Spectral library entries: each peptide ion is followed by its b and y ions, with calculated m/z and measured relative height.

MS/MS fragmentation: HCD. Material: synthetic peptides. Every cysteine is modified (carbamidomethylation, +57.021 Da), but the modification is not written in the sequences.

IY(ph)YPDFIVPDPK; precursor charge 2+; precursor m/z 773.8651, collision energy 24
147.113[4] = y1 | 244.166[54] = y2 | 357.121[98] = b2 | 456.245[50] = y4 | 520.184[70] = b3 | 555.314[25] = y5
595.808[16] = y10^2 | 815.466[8] = y7 | 879.332[17] = b6 | 992.417[27] = b7 | 1027.546[100] = y9 | 1091.485[30] = b8
1190.609[60] = y10 | 1303.565[19] = b10

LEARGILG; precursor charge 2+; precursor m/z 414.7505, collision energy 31
189.123[24] = y2 | 243.134[15] = b2 | 264.150[1] = b5^2 | 320.692[2] = b6^2 | 470.272[6] = b4 | 515.330[5] = y5
527.294[35] = b5 | 586.367[93] = y6 | 640.378[100] = b6 | 715.410[79] = y7 | 753.462[4] = b7

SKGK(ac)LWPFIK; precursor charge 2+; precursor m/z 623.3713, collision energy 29
147.113[35] = y1 | 216.134[44] = b2 | 260.197[23] = y2 | 273.156[4] = b3 | 371.716[3] = b6^2 | 407.265[7] = y3
420.242[14] = b7^2 | 443.261[18] = b4 | 493.777[9] = b8^2 | 504.318[85] = y4 | 550.319[4] = b9^2 | 556.345[20] = b5
579.855[21] = y9^2 | 690.397[38] = y5 | 742.425[40] = b6 | 803.481[33] = y6 | 839.477[3] = b7 | 973.587[10] = y7
986.546[37] = b8 | 1030.608[100] = y8 | 1099.630[23] = b9

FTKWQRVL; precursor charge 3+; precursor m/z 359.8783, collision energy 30
132.102[3] = y1 | 249.123[2] = b2 | 351.208[2] = y5^2 | 387.271[6] = y3 | 415.256[14] = y6^2 | 465.780[12] = y7^2
515.330[26] = y4 | 563.298[2] = b4 | 701.409[100] = y5

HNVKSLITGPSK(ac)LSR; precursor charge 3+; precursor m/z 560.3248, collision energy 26
175.119[8] = y1 | 240.140[2] = b4^2 | 252.109[10] = b2 | 262.151[5] = y2 | 340.198[11] = b6^2 | 351.178[10] = b3
365.216[55] = y6^2 | 375.235[8] = y3 | 393.727[32] = y7^2 | 396.740[34] = b7^2 | 444.251[34] = y8^2 | 447.264[19] = b8^2
475.775[19] = b9^2 | 479.272[8] = b4 | 500.793[2] = y9^2 | 545.341[6] = y4 | 566.305[2] = b5 | 567.817[1] = b11^2
632.373[9] = y5 | 664.898[4] = y12^2 | 679.389[14] = b6 | 709.412[5] = b13^2 | 714.433[11] = y13^2 | 729.425[62] = y6
752.928[2] = b14^2 | 771.454[23] = y14^2 | 786.447[79] = y7 | 792.473[23] = b7 | 887.495[100] = y8 | 893.520[11] = b8
950.542[11] = b9 | 1000.579[8] = y9

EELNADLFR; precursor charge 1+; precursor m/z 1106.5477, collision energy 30
175.119[46] = y1 | 259.092[15] = b2 | 322.187[13] = y2 | 435.271[100] = y3 | 550.298[9] = y4 | 621.336[8] = y5
672.284[16] = b6 | 848.462[35] = y7 | 977.505[18] = y8

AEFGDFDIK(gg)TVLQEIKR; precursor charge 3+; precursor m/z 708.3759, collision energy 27
175.119[4] = y1 | 201.087[34] = b2 | 348.155[3] = b3 | 393.745[2] = y6^2 | 520.204[3] = b5 | 545.341[4] = y4
614.872[5] = y9^2 | 671.414[7] = y10^2 | 673.399[5] = y5 | 728.928[9] = y11^2 | 786.483[7] = y6 | 802.462[15] = y12^2
859.975[14] = y13^2 | 888.486[67] = y14^2 | 962.020[100] = y15^2 | 986.599[5] = y8 | 1026.542[3] = y16^2

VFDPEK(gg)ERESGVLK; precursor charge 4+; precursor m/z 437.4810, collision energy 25
147.113[5] = y1 | 247.144[7] = b2 | 260.197[2] = y2 | 362.171[12] = b3 | 394.735[2] = y7^2 | 459.256[9] = y8^2
462.584[100] = y11^3 | 500.927[16] = y12^3 | 549.949[12] = y13^3 | 580.325[12] = y9^2 | 644.846[10] = y10^2 | 693.373[52] = y11^2
750.886[6] = y12^2

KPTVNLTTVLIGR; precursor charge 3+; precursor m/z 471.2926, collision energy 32
175.119[14] = y1 | 226.155[6] = b2 | 229.658[3] = y4^2 | 232.140[23] = y2 | 270.661[3] = b5^2 | 327.203[6] = b3
345.224[58] = y3 | 377.727[3] = b7^2 | 426.271[8] = b4 | 428.250[2] = b8^2 | 458.309[100] = y4 | 540.314[34] = b5
557.377[41] = y5 | 653.398[31] = b6 | 658.425[67] = y6 | 754.446[7] = b7 | 759.472[12] = y7 | 855.493[15] = b8
954.562[8] = b9 | 1067.646[2] = b10

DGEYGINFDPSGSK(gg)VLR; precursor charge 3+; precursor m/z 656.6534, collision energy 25
173.056[26] = b2 | 175.119[8] = y1 | 288.203[7] = y2 | 302.098[93] = b3 | 358.724[1] = y5^2 | 387.235[2] = y6^2
430.751[3] = y7^2 | 465.162[14] = b4 | 479.277[100] = y8^2 | 522.183[17] = b5 | 536.791[26] = y9^2 | 610.325[19] = y10^2
629.409[4] = y4 | 635.267[13] = b6 | 667.347[71] = y11^2 | 716.441[5] = y5 | 723.889[25] = y12^2 | 749.310[4] = b7
752.399[89] = y13^2 | 773.463[13] = y6 | 833.931[89] = y14^2 | 860.495[11] = y7 | 896.378[3] = b8 | 898.452[4] = y15^2
957.548[97] = y8 | 1011.405[4] = b9 | 1072.575[28] = y9 | 1219.643[8] = y10 | 1333.686[4] = y11

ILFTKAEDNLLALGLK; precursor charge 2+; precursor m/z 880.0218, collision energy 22
147.113[7] = y1 | 227.175[18] = b2 | 260.197[6] = y2 | 317.218[31] = y3 | 374.244[13] = b3 | 430.302[15] = y4
475.292[22] = b4 | 501.340[19] = y5 | 573.314[2] = b10^2 | 603.386[25] = b5 | 614.424[7] = y6 | 629.856[4] = b11^2
642.880[10] = y12^2 | 665.374[5] = b12^2 | 674.424[20] = b6 | 693.404[33] = y13^2 | 721.916[4] = b13^2 | 727.508[3] = y7
750.427[8] = b14^2 | 766.938[66] = y14^2 | 803.466[11] = b7 | 806.969[3] = b15^2 | 823.480[10] = y15^2 | 841.551[100] = y8
918.493[87] = b8 | 956.578[16] = y9 | 1032.536[4] = b9 | 1085.620[25] = y10 | 1145.620[4] = b10 | 1156.657[60] = y11
1258.704[8] = b11 | 1284.752[14] = y12 | 1329.741[6] = b12 | 1385.800[7] = y13 | 1442.825[9] = b13 | 1499.847[3] = b14
1532.868[4] = y14 | 1612.931[3] = b15

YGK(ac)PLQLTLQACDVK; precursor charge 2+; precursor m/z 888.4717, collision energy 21
147.113[5] = y1 | 246.181[8] = y2 | 361.208[3] = y3 | 391.198[100] = b3 | 488.250[2] = b4 | 521.239[7] = y4
592.276[9] = y5 | 601.334[7] = b5 | 693.376[26] = y12^2 | 720.334[10] = y6 | 729.393[10] = b6 | 778.429[16] = y13^2
806.940[1] = y14^2 | 833.419[7] = y7 | 842.477[10] = b7 | 934.466[18] = y8 | 943.525[3] = b8 | 1047.550[15] = y9
1056.609[3] = b9 | 1175.609[8] = y10 | 1184.667[3] = b10 | 1255.704[2] = b11 | 1288.693[2] = y11 | 1385.746[69] = y12
1530.762[3] = b13

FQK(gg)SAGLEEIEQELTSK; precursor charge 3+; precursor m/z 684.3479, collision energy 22
147.113[32] = y1 | 234.145[21] = y2 | 276.134[27] = b2 | 335.193[38] = y3 | 448.277[12] = y4 | 474.256[20] = y8^2
488.248[30] = b8^2 | 518.272[13] = b3 | 538.777[21] = y9^2 | 552.770[59] = b9^2 | 577.319[15] = y5 | 609.312[31] = b10^2
673.833[18] = b11^2 | 676.341[21] = b5 | 688.351[16] = y12^2 | 705.378[49] = y6 | 733.363[19] = b6 | 802.384[31] = b13^2
834.420[100] = y7 | 846.447[34] = b7 | 858.926[18] = b14^2 | 888.455[36] = y15^2 | 947.504[40] = y8 | 975.489[19] = b8
1076.547[34] = y9 | 1104.532[44] = b9 | 1205.590[15] = y10

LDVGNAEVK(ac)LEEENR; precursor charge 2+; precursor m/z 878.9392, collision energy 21
175.119[7] = y1 | 229.118[9] = b2 | 289.162[18] = y2 | 328.187[9] = b3 | 385.208[7] = b4 | 418.204[20] = y3
499.251[19] = b5 | 547.247[42] = y4 | 570.288[30] = b6 | 629.817[2] = y10^2 | 676.290[66] = y5 | 686.839[4] = y11^2
699.331[27] = b7 | 715.350[25] = y12^2 | 764.884[78] = y13^2 | 789.374[70] = y6 | 798.399[34] = b8 | 822.397[9] = y14^2
959.479[100] = y7 | 968.505[29] = b9 | 1058.548[60] = y8 | 1081.589[23] = b10 | 1187.590[60] = y9 | 1210.631[17] = b11
1258.627[31] = y10 | 1339.674[6] = b12 | 1372.670[12] = y11 | 1429.692[21] = y12 | 1468.717[5] = b13 | 1528.760[2] = y13
1582.760[2] = b14